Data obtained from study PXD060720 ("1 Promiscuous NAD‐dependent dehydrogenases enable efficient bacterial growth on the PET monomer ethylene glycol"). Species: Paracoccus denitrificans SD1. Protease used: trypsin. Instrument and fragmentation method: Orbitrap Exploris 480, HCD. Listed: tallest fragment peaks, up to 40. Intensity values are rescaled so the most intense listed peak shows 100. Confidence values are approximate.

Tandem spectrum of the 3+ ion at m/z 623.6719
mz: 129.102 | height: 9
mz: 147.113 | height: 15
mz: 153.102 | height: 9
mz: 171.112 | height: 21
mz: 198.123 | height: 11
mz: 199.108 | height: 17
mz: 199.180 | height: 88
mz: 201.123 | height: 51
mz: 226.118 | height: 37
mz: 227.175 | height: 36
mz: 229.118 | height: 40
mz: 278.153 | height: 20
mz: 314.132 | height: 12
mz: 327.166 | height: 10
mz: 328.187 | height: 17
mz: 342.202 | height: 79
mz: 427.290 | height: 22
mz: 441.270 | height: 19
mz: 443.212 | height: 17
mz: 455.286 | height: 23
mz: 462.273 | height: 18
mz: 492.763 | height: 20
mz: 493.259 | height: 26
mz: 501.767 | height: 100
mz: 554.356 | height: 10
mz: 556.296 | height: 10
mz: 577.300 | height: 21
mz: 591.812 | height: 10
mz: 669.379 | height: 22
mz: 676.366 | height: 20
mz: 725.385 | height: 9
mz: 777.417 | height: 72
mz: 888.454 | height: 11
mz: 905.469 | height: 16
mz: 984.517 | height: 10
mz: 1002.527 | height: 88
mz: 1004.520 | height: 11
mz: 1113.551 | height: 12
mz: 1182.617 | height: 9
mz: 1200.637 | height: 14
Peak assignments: 147.113 -> y1 +K | 278.153 -> y2 +M | 462.273 -> y4 +AL | 577.300 -> y5 +D | 676.366 -> y6 +V | 777.417 -> y7 +T | 905.469 -> y8 +Q | 1002.527 -> y9 +P | 501.767 -> y9²⁺ | 1200.637 -> y11 +PT | 227.175 -> b2 +LL | 342.202 -> b3 +D | 455.286 -> b4 +I | 554.356 -> b5 +V | 669.379 -> b6 +D | 129.102 -> y1-H2O | 888.454 -> y8-NH3 | 984.517 -> y9-H2O | 492.763 -> y9-H2O²⁺ | 493.259 -> y9-NH3²⁺ | 1182.617 -> y11-H2O | 591.812 -> y11-H2O²⁺ | 199.180 -> a2 | 427.290 -> a4 | 171.112 -> int(PT-CO) | 198.123 -> int(PQ-CO) | 199.108 -> int(PT) | 201.123 -> int(TV) | 226.118 -> int(PQ) | 229.118 -> int(LD) | 314.132 -> int(DPT) | 327.166 -> int(TPQ) | 328.187 -> int(DIV) | 441.270 -> int(LDIV) | 443.212 -> int(DIVD)
Leading candidate: LLDIVDPTPQTVDALMK (prob. 0.99)
Mods: none
Formula: C83H141N19O27S
Error: -1.4 ppm
Share of listed intensity explained: 95%
Organism: Paracoccus denitrificans
Precursor neutral mass: 1867.994 Da